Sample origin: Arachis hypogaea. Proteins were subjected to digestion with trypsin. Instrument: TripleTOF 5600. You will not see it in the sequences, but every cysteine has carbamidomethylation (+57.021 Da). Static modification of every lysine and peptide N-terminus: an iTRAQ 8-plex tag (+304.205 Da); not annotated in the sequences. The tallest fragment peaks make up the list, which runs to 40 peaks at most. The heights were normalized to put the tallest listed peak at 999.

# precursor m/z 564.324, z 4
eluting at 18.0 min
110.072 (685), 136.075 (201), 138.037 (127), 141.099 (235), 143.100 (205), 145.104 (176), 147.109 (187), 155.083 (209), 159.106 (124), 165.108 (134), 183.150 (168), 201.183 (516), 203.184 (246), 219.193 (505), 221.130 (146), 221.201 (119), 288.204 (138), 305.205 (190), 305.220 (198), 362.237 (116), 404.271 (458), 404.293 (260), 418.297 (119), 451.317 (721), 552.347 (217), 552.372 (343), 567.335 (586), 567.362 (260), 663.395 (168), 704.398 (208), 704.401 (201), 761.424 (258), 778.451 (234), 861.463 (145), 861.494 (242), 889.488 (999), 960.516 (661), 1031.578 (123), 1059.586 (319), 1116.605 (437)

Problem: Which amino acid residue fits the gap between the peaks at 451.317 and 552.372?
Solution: The separation is 101.055, consistent with threonine (T) at residue mass 101.048.

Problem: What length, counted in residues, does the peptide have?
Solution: Peptide length = 15 residues.

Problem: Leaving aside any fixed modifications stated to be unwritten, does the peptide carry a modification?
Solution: No, there is none to report.

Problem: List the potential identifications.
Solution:
1. VYHGQAVGPITFQTK: secure, 99%

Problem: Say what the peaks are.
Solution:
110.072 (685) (imm H), 136.075 (201) (imm Y), 138.037 (127) (n/a), 141.099 (235) (n/a), 143.100 (205) (n/a), 145.104 (176) (n/a), 147.109 (187) (n/a), 155.083 (209) (int. GP), 159.106 (124) (n/a), 165.108 (134) (n/a), 183.150 (168) (n/a), 201.183 (516) (n/a), 203.184 (246) (n/a), 219.193 (505) (n/a), 221.130 (146) (n/a), 221.201 (119) (n/a), 288.204 (138) (n/a), 305.205 (190) (n/a), 305.220 (198) (n/a), 362.237 (116) (n/a), 404.271 (458) (n/a), 404.293 (260) (n/a), 418.297 (119) (n/a), 451.317 (721) (y1), 552.347 (217) (n/a), 552.372 (343) (y2), 567.335 (586) (b2), 567.362 (260) (n/a), 663.395 (168) (y3-NH3), 704.398 (208) (n/a), 704.401 (201) (b3), 761.424 (258) (b4), 778.451 (234) (n/a), 861.463 (145) (n/a), 861.494 (242) (n/a), 889.488 (999) (b5), 960.516 (661) (b6), 1031.578 (123) (n/a), 1059.586 (319) (b7), 1116.605 (437) (b8)

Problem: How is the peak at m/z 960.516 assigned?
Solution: m/z 960.516, ion b6, the first 6 residues (VYHGQA), charge 1+.